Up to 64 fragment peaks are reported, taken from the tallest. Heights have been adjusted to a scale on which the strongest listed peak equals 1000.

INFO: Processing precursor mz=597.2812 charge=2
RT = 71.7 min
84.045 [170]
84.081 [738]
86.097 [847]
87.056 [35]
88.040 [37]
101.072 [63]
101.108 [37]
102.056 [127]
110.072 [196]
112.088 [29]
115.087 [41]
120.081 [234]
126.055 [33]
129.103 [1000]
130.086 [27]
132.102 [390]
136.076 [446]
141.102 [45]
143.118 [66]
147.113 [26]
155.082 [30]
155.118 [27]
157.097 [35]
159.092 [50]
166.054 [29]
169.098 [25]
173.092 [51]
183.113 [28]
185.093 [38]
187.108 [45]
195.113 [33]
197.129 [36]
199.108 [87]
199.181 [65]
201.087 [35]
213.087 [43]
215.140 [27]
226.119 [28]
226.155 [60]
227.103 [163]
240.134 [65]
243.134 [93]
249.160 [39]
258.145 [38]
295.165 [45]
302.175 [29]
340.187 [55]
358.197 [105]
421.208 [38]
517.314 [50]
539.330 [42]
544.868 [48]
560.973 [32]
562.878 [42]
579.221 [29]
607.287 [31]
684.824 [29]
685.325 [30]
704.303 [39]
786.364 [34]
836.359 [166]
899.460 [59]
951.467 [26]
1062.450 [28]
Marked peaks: {"132.102": "y1 +L", "358.197": "y3 +PE", "258.145": "b2 +KE", "421.208": "b3 +Y", "607.287": "b4 +W", "836.359": "b6 +ND", "1062.450": "b8 +PE", "243.134": "y2-H2O", "340.187": "y3-H2O", "240.134": "b2-H2O", "704.303": "b5-NH3", "101.108": "a1", "579.221": "int YWND", "84.045": "imm(E-H2O)", "84.081": "imm(K-NH3)", "86.097": "imm(L/I)", "87.056": "imm(N)", "88.040": "imm(D)", "102.056": "imm(E)", "136.076": "imm(Y)", "159.092": "imm(W)"}
Top hit: KEYWNDPEL
Reliability: almost certain
Mods: none; Explained intensity: 53%; Bonds covered: 5 of 8; Organism: Homo sapiens; Precursor neutral mass: 1192.548 Da; Residues the ladder does not order: K1-E2, N5-D6, P7-E8

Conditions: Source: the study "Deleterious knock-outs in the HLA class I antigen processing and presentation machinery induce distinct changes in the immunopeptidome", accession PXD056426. The sample analysed here came from Homo sapiens. Recorded for this sample: strain: HAP1; material: cultured cells; extract: HLA class I immunopeptides (W6/32 immunoprecipitation). Take into account that no protease digestion was applied to these peptides. Data were collected with HCD fragmentation on Q Exactive HF.